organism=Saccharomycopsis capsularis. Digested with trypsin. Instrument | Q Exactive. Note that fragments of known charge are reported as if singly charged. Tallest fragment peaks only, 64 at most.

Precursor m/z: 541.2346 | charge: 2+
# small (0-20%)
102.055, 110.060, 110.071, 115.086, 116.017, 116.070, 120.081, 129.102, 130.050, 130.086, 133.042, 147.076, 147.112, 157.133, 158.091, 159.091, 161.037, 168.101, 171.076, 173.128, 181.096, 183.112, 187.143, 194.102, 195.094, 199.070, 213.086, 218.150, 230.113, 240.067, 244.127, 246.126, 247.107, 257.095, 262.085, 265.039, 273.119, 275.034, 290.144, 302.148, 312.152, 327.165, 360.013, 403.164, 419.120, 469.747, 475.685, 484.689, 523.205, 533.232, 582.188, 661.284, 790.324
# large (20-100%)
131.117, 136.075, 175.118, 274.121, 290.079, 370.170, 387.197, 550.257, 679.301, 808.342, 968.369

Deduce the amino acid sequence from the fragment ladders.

Taking the precursor at m/z 541.2346 with its charge of 2+, we get a neutral mass of 1080.455 Da.

y series (read from the C-terminus; start 19.018, water plus a proton):
y1 175.118: +156.100 = R
y2 290.144: +115.026 = D
y3 387.197: +97.053 = P
y4 550.257: +163.060 = Y
y5 679.301: +129.044 = E
y6 808.342: +129.041 = E
y7 968.369: +160.027 = C(+57.02)
From the final y ion to the full peptide (MH+): 113.09 = L/I

b ladder, read from the N-terminal end, beginning with a proton (1.007):
b2 274.121: +273.114 = possibly C(+57.02) + L/I, or S + W
b3 403.164: +129.043 = E

It matches IC[+57.0215]EEYPDR, which is 1080.455 Da by calculation. The masses do not tell L from I, so that choice is not read from the ladders.

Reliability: 0.99
Ion assignments: 175.118 y(1), 290.144 y(2), 387.197 y(3), 550.257 y(4), 679.301 y(5), 808.342 y(6), 968.369 y(7), 484.689 y(7)^2+, 274.121 b(2), 403.164 b(3), 158.091 y(1)-NH3, 273.119 y(2)-NH3, 370.170 y(3)-NH3, 533.232 y(4)-NH3, 661.284 y(5)-H2O, 790.324 y(6)-H2O, 475.685 y(7)-H2O^2+, 246.126 a(2), 213.086 internal-PD, 262.085 internal-C[+57.0215]E-CO, 290.079 internal-C[+57.0215]E, 419.120 internal-C[+57.0215]EE, 102.055 immonium E, 133.042 immonium C(cam), 136.075 immonium Y